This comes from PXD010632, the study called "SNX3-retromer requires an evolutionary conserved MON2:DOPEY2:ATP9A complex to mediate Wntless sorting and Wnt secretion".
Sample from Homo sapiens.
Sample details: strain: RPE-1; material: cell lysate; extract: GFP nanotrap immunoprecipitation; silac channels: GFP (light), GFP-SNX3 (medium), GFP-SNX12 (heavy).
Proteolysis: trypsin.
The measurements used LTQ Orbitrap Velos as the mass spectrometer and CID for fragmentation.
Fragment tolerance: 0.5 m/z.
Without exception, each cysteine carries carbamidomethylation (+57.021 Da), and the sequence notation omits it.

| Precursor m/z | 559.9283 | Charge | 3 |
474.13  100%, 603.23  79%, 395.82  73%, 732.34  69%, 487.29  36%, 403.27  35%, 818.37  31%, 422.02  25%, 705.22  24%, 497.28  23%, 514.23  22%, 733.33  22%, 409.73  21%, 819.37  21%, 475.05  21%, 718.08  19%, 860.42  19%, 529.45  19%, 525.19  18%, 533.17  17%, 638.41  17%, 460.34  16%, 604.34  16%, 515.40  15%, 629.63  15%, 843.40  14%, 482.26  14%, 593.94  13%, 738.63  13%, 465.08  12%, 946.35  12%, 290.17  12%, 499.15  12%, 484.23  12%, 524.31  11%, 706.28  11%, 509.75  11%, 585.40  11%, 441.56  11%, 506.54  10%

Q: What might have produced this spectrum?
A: CLHM(+15.99)FLQEEAIDR 0.99

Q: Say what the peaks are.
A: 290.17 y2, 403.27 y3, 409.73 b6++, 474.13 y4 or b7++, 487.29 y8++, 529.45 b8-H2O++, 593.94 b9-H2O++, 603.23 y5, 604.34 y5 M+1, 638.41 b10++, 705.22 b5, 706.28 b5 M+1, 732.34 y6, 733.33 y6 M+1, 818.37 b6, 843.40 y7-NH3, 860.42 y7, 946.35 b7

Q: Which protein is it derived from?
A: Sorting nexin-12 (SNX12, Q9UMY4), residues 141 to 153.

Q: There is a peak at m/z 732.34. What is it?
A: For m/z 732.34, the assignment is y6: the last 6 residues (EEAIDR), charge 1+.

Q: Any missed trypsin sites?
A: No, none.

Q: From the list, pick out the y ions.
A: y2, y3, y5, y6, y7 and y8.